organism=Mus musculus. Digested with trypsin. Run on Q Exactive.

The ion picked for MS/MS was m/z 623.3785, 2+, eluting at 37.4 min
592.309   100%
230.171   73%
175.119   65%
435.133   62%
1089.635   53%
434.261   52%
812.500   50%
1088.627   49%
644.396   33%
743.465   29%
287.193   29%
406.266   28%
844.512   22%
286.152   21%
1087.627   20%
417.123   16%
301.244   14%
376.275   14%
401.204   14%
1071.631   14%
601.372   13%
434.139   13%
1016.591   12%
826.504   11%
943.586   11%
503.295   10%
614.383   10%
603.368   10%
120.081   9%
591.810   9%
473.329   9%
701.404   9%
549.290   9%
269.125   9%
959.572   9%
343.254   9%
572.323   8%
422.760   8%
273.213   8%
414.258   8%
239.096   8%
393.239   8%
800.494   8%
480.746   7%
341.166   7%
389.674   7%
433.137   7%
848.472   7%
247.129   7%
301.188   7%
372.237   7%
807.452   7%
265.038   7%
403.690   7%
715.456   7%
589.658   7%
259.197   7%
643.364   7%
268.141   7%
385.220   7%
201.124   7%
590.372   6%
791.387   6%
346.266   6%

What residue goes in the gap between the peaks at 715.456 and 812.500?
The step is 97.044; proline (P) has residue mass 97.053 and matches it.

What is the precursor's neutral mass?
Subtract 1.00728 from the m/z and multiply the result by 2: 1244.742 Da.

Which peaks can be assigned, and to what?
y1 +R: 175.119
y4 +TVQ: 503.295
y6 +LV: 715.456
y7 +P: 812.500
y8 +F: 959.572
b1 +(+229.16)-G: 287.193
b2 +F: 434.261
b4 +PL: 644.396
b5 +V: 743.465
b6 +T: 844.512
b7 +V: 943.586
b8 +Q: 1071.631
y2-17: 286.152
y3-17: 385.220
b6-18: 826.504
a1: 259.197
a2: 406.266
prec-18^2: 614.383
Imm-F: 120.081
cleaved tag: 230.171

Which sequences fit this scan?
  (+229.16)-GFPLVTVQR	0.99